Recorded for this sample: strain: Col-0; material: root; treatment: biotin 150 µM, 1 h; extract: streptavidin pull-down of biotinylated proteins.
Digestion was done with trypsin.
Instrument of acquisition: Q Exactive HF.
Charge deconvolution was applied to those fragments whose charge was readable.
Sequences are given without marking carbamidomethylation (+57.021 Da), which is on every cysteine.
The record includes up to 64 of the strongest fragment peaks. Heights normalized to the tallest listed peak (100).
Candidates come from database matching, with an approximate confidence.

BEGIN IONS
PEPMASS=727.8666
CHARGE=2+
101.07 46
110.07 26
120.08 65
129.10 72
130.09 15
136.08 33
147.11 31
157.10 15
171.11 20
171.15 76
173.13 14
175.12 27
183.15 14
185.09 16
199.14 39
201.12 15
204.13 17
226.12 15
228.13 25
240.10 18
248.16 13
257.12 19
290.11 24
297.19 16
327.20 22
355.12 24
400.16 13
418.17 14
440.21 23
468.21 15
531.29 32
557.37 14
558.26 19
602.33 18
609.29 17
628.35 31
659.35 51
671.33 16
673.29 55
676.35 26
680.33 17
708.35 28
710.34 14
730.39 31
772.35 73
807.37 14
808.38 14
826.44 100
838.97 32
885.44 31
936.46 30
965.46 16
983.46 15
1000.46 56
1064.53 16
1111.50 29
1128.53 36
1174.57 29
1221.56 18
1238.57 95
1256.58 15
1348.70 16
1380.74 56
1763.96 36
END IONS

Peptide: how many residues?
12 residues.

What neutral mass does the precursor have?
1453.719 Da. Working: subtract the proton mass 1.00728 from the m/z, then multiply by 2.

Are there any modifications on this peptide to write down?
Yes. Modification list: oxidation on M9.

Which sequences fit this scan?
1. VVQQDIVDM(+15.99)YTK [0.99]

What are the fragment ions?
- 147.11: y1
- 248.16: y2
- 558.26: y4
- 673.29: y5
- 772.35: y6
- 885.44: y7
- 1000.46: y8
- 1128.53: y9
- 1256.58: y10
- 199.14: b2
- 327.20: b3
- 129.10: y1-H2O
- 130.09: y1-NH3
- 609.29: y5-CH4SO
- 708.35: y6-CH4SO
- 936.46: y8-CH4SO
- 1111.50: y9-NH3
- 1238.57: y10-H2O
- 171.15: a2
- 101.07: imm(Q)
- 136.08: imm(Y)

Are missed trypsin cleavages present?
None present.

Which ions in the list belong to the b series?
b2 and b3.

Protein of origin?
Uncharacterized protein F17J6.9 (F17J6.9, Q9C6Q0), residues 615 to 626 (other genes whose proteins hold it: 5).